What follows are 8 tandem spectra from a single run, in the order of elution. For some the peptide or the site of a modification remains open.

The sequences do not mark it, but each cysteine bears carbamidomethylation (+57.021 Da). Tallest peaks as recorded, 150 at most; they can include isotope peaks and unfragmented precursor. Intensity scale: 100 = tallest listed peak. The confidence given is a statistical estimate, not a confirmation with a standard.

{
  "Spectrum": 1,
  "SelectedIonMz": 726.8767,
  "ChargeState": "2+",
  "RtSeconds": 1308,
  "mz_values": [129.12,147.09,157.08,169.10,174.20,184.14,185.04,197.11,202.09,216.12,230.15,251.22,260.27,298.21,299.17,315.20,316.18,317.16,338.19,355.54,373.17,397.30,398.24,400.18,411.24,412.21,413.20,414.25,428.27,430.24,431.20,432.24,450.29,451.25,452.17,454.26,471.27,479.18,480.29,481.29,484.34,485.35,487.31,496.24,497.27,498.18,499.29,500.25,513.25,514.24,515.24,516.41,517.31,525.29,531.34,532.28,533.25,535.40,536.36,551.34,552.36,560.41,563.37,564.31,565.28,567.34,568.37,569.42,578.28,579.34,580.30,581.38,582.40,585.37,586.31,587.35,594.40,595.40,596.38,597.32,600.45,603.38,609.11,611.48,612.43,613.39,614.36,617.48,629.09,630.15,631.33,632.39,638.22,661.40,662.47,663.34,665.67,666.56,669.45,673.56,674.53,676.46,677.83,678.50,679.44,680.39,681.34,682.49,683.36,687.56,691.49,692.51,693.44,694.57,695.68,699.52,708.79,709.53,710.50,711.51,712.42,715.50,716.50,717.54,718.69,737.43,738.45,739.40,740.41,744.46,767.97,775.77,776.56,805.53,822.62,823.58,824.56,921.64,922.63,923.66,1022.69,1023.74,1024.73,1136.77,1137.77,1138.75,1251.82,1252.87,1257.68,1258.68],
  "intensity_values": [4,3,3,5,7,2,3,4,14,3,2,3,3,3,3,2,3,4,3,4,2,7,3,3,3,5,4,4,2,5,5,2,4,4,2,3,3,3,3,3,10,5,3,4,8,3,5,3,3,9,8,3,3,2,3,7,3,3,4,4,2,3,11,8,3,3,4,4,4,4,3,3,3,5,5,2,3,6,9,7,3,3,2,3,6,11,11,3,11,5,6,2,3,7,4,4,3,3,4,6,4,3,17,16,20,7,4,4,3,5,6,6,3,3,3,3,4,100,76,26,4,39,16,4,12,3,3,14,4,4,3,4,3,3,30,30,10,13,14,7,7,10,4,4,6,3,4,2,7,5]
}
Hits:
1. NSN(deam)NTVIPQSHLK, moderate
2. NSNN(deam)TVIPQSHLK, very low
Peak labels (first sequence): 709.53 y6, 822.62 y7, 202.09 b2, 921.64 y8, 613.39 b6-H2O, 484.34 y4, 514.24 b5-H2O, 174.20 a2, 1022.69 y9, 397.30 y3, 532.28 b5, 691.49 y6-H2O, 612.43 y5, 631.33 b6, 431.20 b4, 317.16 b3, 414.25 b4-NH3, 744.46 b7, 1136.77 y10, 1251.82 y11, 260.27 y2, 147.09 y1, 533.25 b5 13C, 185.04 b2-NH3, 398.24 y3 13C, 632.39 b6 13C, 1252.87 y11 13C, 184.14 b2-H2O

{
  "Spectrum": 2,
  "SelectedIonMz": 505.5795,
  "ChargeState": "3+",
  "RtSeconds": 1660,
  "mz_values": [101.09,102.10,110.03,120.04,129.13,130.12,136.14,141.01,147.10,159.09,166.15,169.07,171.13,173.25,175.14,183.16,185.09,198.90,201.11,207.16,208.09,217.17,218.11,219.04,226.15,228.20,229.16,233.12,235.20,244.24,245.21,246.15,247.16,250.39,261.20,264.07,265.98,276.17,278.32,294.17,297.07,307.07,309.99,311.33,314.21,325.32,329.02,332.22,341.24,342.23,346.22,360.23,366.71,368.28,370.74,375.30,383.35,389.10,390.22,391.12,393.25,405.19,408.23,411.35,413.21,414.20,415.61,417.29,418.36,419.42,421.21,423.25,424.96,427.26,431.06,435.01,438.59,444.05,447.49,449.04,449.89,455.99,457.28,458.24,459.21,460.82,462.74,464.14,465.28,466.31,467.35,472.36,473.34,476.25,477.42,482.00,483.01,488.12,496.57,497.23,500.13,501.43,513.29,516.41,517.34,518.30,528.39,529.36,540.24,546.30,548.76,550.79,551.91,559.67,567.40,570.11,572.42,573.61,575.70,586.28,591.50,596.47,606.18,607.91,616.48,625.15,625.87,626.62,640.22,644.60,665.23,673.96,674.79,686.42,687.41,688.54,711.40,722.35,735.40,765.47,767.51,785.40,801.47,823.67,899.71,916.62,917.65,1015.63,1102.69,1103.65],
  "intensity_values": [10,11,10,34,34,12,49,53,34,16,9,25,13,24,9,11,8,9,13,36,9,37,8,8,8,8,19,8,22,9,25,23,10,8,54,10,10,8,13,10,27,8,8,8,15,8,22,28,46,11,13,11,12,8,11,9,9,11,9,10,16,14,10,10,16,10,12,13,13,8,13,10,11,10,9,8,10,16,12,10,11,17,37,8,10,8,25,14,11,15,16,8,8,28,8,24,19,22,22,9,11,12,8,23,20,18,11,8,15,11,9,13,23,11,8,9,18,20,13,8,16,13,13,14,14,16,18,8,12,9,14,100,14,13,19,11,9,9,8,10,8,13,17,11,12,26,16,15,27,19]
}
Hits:
1. APPFSVDNN(deam)DGRPK, low
2. APPFSVDN(deam)NDGRPK, low
Peak labels (first sequence): 673.96 y12++, 141.01 a2, 457.28 y4, 207.16 b4++, 120.04 Imm-F, 129.13 y1-H2O, 147.10 y1, 169.07 b2, 551.91 y10++, 687.41 y6, 801.47 y7, 413.21 b4, 688.54 y6 13C, 244.24 y2, 722.35 y13++, 458.24 y4 13C, 472.36 b9++, 226.15 y2-H2O

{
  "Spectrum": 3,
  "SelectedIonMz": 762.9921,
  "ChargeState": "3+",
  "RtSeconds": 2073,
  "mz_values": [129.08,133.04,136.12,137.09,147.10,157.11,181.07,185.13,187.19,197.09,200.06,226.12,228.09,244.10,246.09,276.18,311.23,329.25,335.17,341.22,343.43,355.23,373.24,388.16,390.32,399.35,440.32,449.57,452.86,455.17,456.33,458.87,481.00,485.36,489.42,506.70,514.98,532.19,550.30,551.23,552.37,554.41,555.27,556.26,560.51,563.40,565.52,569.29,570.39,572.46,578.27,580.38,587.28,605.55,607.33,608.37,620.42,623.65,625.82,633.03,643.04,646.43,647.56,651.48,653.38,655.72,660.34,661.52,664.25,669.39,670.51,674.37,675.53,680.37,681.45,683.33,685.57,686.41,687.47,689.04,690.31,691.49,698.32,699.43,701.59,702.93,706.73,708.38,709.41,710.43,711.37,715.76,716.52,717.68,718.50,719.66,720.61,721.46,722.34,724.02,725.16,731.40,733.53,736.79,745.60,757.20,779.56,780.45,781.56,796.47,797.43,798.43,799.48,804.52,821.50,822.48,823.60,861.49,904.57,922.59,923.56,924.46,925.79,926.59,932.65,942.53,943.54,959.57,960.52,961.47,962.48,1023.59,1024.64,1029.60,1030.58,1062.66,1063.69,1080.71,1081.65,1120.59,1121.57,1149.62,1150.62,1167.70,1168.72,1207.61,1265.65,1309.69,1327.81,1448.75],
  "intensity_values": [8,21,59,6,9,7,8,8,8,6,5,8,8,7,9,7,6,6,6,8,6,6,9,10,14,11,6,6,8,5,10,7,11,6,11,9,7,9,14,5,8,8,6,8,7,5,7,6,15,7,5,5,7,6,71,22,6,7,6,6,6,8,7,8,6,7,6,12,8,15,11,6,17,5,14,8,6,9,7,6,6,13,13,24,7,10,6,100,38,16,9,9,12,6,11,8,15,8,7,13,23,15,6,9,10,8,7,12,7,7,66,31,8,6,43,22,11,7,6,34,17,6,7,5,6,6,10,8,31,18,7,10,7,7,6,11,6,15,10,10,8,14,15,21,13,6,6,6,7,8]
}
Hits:
1. VPQDNN(deam)QYCSGTTLTGCNEK, low
2. VPQDN(deam)NQYCSGTTLTGCNEK, very low
3. VPQDNNQ(deam)YCSGTTLTGCNEK, very low
4. VPQ(deam)DNNQYCSGTTLTGCNEK, very low
Peak labels (first sequence): 708.38 y6, 607.33 y5, 797.43 b7, 136.12 Imm-Y, 821.50 y7, 709.41 y6 13C, 922.59 y8, 960.52 b8, 798.43 b7 13C, 608.37 y5 13C, 822.48 y7 13C, 1167.70 y11, 961.47 b8 13C, 923.56 y8 13C, 669.39 b6, 1080.71 y10, 1150.62 y11-NH3, 390.32 y3, 550.30 y4, 1149.62 y11-H2O, 1168.72 y11 13C, 780.45 b7-NH3, 1120.59 b9, 1023.59 y9, 1081.65 y10 13C, 373.24 y3-NH3, 147.10 y1, 683.33 b12++, 1121.57 b9 13C, 554.41 b5, 1024.64 y9 13C, 1327.81 y12, 942.53 b8-H2O, 440.32 b4, 1207.61 b10, 904.57 y8-H2O, 551.23 y4 13C

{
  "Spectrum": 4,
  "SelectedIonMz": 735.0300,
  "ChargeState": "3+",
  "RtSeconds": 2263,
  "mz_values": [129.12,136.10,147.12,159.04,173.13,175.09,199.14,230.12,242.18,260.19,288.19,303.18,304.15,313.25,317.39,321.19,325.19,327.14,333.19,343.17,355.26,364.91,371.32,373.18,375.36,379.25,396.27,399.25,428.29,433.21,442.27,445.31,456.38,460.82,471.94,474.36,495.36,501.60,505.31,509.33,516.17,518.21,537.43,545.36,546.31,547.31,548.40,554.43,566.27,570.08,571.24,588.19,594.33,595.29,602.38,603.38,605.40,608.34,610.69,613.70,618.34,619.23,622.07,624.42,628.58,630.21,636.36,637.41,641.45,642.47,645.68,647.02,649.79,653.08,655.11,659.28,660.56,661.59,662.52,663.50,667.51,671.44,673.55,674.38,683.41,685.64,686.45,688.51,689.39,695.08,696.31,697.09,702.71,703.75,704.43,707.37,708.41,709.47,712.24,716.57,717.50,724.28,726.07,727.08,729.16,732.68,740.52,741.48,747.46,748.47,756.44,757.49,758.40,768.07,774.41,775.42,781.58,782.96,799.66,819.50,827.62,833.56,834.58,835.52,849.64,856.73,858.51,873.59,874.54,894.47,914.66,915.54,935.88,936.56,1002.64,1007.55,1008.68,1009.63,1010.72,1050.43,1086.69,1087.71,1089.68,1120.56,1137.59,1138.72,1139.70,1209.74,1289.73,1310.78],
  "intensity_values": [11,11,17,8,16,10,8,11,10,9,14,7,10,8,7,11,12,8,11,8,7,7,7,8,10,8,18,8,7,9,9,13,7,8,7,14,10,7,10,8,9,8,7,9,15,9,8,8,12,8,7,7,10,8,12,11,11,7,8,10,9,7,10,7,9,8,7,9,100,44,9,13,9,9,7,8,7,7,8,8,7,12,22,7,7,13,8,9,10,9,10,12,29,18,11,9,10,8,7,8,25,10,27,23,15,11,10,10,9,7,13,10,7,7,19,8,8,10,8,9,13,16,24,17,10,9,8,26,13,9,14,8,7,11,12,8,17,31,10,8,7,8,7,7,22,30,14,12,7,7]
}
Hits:
1. KDETQATVEN(deam)GDSSVPVQAVK, high
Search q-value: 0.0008
Order not fixed by the main ion series: K1-E3, G11-D12, P16-V17, A19-V20
Peak labels: 641.45 y6, 642.47 y6 13C, 873.59 b8, 673.55 b6, 774.41 b7, 147.12 y1, 914.66 y9, 474.36 b4, 827.62 y8, 756.44 b7-H2O, 874.54 b8 13C, 445.31 y4, 1002.64 b9, 602.38 b5, 732.68 b14++, 740.52 y7, 645.68 b12++, 373.18 b3, 775.42 b7 13C, 915.54 y9 13C, 355.26 b3-H2O, 674.38 b6 13C, 1289.73 b12, 1086.69 y11, 317.39 y3, 456.38 b4-H2O

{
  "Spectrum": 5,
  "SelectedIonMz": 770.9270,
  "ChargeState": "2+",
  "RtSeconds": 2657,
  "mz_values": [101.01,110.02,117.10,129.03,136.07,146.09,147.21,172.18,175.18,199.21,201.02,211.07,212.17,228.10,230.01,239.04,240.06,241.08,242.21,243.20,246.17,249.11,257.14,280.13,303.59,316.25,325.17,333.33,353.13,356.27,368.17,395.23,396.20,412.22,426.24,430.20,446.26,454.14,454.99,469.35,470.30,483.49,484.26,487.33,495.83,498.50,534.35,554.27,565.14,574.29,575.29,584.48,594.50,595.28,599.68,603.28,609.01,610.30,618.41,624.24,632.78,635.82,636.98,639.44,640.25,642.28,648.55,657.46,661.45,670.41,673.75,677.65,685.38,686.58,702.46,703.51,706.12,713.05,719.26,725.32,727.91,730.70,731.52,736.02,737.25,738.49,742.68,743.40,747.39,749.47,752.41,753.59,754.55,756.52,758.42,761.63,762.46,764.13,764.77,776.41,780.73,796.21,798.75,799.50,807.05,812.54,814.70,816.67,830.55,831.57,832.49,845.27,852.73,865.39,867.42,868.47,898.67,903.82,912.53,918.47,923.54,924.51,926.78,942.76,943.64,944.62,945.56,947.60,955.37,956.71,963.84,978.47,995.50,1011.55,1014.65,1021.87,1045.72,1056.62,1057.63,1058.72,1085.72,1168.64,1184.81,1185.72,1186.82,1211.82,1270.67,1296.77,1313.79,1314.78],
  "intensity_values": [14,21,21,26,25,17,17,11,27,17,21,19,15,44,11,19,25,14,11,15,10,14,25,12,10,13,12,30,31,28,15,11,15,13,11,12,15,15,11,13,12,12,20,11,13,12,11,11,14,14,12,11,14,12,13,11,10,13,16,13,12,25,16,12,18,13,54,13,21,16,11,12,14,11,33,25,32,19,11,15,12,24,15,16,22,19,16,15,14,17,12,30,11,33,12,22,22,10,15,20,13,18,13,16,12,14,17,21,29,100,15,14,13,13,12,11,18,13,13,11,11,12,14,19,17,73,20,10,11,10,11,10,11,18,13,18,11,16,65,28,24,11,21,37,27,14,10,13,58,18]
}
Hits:
1. VQQQIIQ(deam)QQLSAR, moderate
2. VQQQIIQQ(deam)QLSAR, very low
Peak labels (first sequence): 831.57 y7, 944.62 y8, 1057.63 y9, 1313.79 y11, 228.10 b2, 1185.72 y10, 702.46 y6, 333.33 y3, 1058.72 y9 13C, 356.27 b3, 175.18 y1, 1186.82 y10 13C, 484.26 b4, 945.56 y8 13C, 1314.78 y11 13C, 832.49 y7 13C, 446.26 y4, 1296.77 y11-NH3, 316.25 y3-NH3, 246.17 y2

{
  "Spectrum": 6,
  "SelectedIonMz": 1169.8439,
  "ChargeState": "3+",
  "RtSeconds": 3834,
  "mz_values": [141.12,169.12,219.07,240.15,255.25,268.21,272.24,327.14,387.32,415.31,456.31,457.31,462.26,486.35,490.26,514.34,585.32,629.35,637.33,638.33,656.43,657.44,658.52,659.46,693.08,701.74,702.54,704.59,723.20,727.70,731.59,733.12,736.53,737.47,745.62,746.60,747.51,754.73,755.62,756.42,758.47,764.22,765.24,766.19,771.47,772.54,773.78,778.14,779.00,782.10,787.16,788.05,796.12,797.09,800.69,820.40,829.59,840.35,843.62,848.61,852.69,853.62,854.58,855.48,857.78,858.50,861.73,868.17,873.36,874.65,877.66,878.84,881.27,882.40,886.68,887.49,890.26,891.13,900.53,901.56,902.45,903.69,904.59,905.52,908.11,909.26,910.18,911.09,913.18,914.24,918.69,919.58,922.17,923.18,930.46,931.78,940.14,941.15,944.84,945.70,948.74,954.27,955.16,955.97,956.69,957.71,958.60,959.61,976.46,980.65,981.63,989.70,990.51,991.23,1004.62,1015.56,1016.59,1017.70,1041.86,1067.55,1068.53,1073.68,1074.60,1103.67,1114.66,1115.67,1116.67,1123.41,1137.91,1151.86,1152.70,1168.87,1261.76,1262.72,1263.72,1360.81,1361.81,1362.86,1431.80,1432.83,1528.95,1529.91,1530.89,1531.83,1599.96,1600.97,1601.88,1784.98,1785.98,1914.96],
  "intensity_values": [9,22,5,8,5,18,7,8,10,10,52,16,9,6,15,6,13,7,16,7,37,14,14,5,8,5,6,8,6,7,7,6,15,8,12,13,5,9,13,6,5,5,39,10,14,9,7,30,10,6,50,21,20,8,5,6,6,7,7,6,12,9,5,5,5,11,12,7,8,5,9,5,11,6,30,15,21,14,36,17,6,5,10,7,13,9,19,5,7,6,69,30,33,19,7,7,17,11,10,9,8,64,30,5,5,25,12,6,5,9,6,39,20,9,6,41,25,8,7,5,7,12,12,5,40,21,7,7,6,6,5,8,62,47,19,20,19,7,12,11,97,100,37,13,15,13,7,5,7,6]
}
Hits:
1. QGTGYM(ox)VGHHTMSSTMGGAAPAVFVDEDAEPSPR via the M+1 peak, moderate
2. QGTGYMVGHHTM(ox)SSTMGGAAPAVFVDEDAEPSPR via the M+1 peak, very low
Peak labels (first sequence): 1529.91 y14 13C, 1528.95 y14, 918.69 b18++ or y27+++, 954.27 b19++, 1261.76 y11, 456.31 y4, 1262.72 y11 13C, 1015.56 y9, 1114.66 y10, 765.24 y14++, 656.43 y6, 900.53 y8, 1016.59 y9 13C, 169.12 b2-NH3, 1115.67 y10 13C, 1360.81 y12, 1361.81 y12 13C, 910.18 b18-H2O++, 901.56 y8 13C, 637.33 b6-NH3, 457.31 y4 13C, 490.26 b5-NH3, 1599.96 y15, 657.44 y6 13C, 771.47 y7, 585.32 y5, 1600.97 y15 13C, 1431.80 y13, 1432.83 y13 13C, 772.54 y7 13C, 327.14 b4-NH3, 272.24 y2, 930.46 b9-NH3, 638.33 b6-NH3 13C, 702.54 b13++, 1067.55 b10-NH3, 800.69 y15++, 255.25 y2-NH3, 1784.98 y18

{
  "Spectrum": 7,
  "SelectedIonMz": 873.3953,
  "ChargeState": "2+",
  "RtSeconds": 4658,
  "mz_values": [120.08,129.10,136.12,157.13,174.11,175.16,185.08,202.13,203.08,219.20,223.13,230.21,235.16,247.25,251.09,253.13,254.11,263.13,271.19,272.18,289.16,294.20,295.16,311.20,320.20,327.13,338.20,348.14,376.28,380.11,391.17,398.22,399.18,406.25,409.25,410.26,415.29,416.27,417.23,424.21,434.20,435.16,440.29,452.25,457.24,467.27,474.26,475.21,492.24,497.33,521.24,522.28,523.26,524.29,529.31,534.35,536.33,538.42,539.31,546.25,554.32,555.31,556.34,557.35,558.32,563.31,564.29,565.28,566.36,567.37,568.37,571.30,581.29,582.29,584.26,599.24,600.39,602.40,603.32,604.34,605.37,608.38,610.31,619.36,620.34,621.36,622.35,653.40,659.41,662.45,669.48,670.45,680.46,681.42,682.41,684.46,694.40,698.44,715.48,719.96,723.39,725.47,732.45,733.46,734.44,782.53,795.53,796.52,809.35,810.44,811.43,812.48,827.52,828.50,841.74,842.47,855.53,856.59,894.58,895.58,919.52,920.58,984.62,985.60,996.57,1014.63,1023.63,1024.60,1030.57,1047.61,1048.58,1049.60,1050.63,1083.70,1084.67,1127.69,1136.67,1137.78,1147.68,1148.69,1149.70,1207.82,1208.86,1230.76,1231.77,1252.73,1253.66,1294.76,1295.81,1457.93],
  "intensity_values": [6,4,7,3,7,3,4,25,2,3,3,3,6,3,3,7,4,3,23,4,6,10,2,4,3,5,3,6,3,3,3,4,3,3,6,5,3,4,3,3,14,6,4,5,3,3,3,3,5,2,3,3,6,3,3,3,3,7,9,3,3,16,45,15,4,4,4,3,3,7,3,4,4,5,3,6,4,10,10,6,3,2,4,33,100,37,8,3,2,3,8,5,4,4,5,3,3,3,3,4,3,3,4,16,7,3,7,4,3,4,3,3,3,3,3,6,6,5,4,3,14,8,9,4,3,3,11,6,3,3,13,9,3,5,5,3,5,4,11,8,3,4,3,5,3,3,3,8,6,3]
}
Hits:
1. NSSYFVEWIPNN(deam)M(ox)K, high
2. NSSYFVEWIPN(deam)NM(ox)K, very low
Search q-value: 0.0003
Order not fixed by the main ion series: N1-S2, M13-K14
Peak labels (first sequence): 620.34 y5, 621.36 y5 13C, 202.13 b2, 271.19 b3-H2O, 733.46 y6, 434.20 b4-H2O, 919.52 y7, 1048.58 y8, 1147.68 y9, 602.40 y5-H2O, 294.20 y2, 1049.60 y8 13C, 1294.76 y10, 1148.69 y9 13C, 920.58 y7 13C, 136.12 Imm-Y, 734.44 y6 13C, 289.16 b3, 1295.81 y10 13C, 599.24 b5, 409.25 y3, 120.08 Imm-F, 523.26 y4, 452.25 b4, 582.29 b5-NH3, 581.29 b5-H2O, 571.30 a5, 810.44 b7-NH3, 680.46 b6-H2O, 185.08 b2-NH3, 996.57 b8-NH3, 1030.57 y8-H2O, 827.52 b7, 698.44 b6, 811.43 b7-NH3 13C

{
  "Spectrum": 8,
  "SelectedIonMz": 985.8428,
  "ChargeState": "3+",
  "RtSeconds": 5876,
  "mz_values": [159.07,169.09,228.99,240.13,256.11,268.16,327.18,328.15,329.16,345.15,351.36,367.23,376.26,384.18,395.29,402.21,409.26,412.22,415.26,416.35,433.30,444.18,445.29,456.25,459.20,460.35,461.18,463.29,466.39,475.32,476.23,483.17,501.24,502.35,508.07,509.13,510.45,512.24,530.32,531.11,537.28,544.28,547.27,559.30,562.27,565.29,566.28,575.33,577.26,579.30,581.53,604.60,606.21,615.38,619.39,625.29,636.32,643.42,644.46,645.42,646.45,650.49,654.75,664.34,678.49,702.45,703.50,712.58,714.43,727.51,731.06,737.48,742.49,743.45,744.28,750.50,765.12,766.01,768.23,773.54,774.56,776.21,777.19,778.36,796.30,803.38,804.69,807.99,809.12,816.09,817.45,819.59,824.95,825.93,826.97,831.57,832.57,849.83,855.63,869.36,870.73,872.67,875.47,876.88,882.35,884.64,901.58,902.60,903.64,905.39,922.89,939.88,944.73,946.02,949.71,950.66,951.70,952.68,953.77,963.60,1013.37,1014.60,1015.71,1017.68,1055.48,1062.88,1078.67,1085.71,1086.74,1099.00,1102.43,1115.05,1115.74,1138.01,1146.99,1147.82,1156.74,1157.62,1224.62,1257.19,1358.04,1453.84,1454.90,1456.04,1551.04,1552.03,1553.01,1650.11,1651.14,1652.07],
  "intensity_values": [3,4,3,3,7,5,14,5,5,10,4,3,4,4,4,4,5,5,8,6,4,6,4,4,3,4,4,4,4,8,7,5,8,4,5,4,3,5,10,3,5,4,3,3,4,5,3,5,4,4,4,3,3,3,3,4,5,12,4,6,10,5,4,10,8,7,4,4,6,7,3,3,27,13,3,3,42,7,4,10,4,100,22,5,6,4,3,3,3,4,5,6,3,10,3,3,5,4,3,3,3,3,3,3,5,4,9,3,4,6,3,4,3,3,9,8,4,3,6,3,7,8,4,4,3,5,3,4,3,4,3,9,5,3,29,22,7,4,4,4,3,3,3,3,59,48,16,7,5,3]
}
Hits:
1. DASAVGYPAVM(ox)N(deam)LVPPSIAALQAGHVFSR, moderate
Peak labels: 776.21 y15++, 1551.04 y15, 1552.03 y15 13C, 765.12 y22+++, 1146.99 y22++, 327.18 b4-H2O, 345.15 b4, 664.34 b7, 773.54 y7, 825.93 y16++, 646.45 b7-H2O, 901.58 y8, 1014.60 y9, 501.24 b6, 1650.11 y16, 1156.74 y11, 702.45 y6, 645.42 y5, 409.26 y3, 1651.14 y16 13C, 1085.71 y10, 774.56 y7 13C, 1157.62 y11 13C, 1015.71 y9 13C, 902.60 y8 13C, 1086.74 y10 13C, 1453.84 y14, 1078.67 b11, 1454.90 y14 13C

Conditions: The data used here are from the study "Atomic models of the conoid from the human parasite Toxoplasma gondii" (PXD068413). The analysed material came from Toxoplasma gondii. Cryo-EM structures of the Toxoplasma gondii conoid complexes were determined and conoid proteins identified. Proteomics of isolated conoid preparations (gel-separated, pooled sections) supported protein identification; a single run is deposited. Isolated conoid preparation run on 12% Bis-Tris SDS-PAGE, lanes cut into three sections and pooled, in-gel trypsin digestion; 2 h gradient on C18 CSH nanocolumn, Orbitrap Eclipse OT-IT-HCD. Enzymatic digestion was performed using trypsin. The spectra were recorded on Orbitrap Eclipse. The fragment scans are low resolution (about ±0.5 m/z).